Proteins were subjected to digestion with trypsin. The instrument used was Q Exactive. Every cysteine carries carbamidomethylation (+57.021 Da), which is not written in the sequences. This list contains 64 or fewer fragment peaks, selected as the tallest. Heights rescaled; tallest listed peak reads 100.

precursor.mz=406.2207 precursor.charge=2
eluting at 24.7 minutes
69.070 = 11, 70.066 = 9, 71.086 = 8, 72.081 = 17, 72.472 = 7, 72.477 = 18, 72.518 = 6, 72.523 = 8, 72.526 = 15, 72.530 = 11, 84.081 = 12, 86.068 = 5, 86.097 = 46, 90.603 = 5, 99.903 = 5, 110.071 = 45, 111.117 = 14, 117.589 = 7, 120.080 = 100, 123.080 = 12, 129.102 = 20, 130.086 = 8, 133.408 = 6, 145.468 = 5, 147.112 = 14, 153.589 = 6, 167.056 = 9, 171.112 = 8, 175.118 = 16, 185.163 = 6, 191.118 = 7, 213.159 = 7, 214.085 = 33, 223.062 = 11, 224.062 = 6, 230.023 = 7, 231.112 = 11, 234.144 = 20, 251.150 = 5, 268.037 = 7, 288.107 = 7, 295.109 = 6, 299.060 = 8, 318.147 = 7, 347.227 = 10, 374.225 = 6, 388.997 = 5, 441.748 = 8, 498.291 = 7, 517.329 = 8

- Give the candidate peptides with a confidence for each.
  FM[Oxidation]AVLSK - very high, 98%

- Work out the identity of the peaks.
  imm. V	72.081
imm. K-17	84.081
imm. L/I	86.097
imm. F	120.080
y1-18	129.102
y1-17	130.086
y1	147.112
b2-64	231.112
y2	234.144
b2	295.109
M[Oxidation]AV internal	318.147
y3	347.227
y5	517.329